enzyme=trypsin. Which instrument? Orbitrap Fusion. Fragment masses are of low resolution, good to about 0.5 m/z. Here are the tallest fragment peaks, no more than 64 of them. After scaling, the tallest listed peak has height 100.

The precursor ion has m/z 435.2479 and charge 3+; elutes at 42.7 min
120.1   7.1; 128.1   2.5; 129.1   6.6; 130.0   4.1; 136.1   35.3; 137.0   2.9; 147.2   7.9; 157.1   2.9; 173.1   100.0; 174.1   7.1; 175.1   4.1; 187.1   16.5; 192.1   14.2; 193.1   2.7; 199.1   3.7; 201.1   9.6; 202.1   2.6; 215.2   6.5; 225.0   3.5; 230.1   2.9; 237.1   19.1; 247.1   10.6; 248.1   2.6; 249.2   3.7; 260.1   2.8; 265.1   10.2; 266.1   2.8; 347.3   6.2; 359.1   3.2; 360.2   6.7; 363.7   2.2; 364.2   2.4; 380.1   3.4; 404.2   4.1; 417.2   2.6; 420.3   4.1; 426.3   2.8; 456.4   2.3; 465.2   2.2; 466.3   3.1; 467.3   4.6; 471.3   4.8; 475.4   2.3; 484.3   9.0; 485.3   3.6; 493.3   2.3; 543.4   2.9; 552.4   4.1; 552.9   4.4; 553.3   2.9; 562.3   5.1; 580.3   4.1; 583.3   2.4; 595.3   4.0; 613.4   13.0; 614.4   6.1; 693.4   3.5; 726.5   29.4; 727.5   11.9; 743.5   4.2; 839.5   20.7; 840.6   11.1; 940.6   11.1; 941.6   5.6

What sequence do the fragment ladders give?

The precursor's neutral mass is 1302.722 Da, given m/z 435.2479 and charge 3+.

y ladder, read from the C-terminal end, beginning with water plus a proton (19.018):
y1 147.2: +128.2 = K/Q
y3 347.3: +200.1 = a gap, perhaps A + E, or L/I + S, or T + V
y4 484.3: +137.0 = H
y5 613.4: +129.1 = E
y6 726.5: +113.1 = L/I
y7 839.5: +113.0 = L/I
y8 940.6: +101.1 = T
Delta mass, final y ion to intact peptide (MH+): 363.1 = a stretch of undetermined residues

Reading the b ions from the N-terminus, with a proton (1.007) as the start:
b2 201.1: +200.1 = a gap, perhaps A + E, or L/I + S, or T + V
b3 364.2: +163.1 = Y
b4 465.2: +101.0 = T

From these steps alone: [200.1]YTLLEH[200.1](K/Q). Each L may be isoleucine.

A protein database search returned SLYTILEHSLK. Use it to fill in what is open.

200.1 = SL (calculated 200.116)
200.1 = SL (calculated 200.116)
Whole peptide: calculated 1302.718 Da, measured 1302.722.

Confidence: 99%
Peak identities:
147.2 → y1 +K
347.3 → y3 +SL
484.3 → y4 +H
613.4 → y5 +E
726.5 → y6 +L
363.7 → y6^2
839.5 → y7 +I
420.3 → y7^2
940.6 → y8 +T
552.4 → y9^2 +Y
201.1 → b2 +SL
364.2 → b3 +Y
465.2 → b4 +T
129.1 → y1-H2O
466.3 → y4-H2O
467.3 → y4-NH3
173.1 → a2
237.1 → y6-H2O^3 or y6-NH3^3
136.1 → imm. Y
485.3 → y4 iso1
614.4 → y5 iso1
727.5 → y6 iso1
840.6 → y7 iso1
941.6 → y8 iso1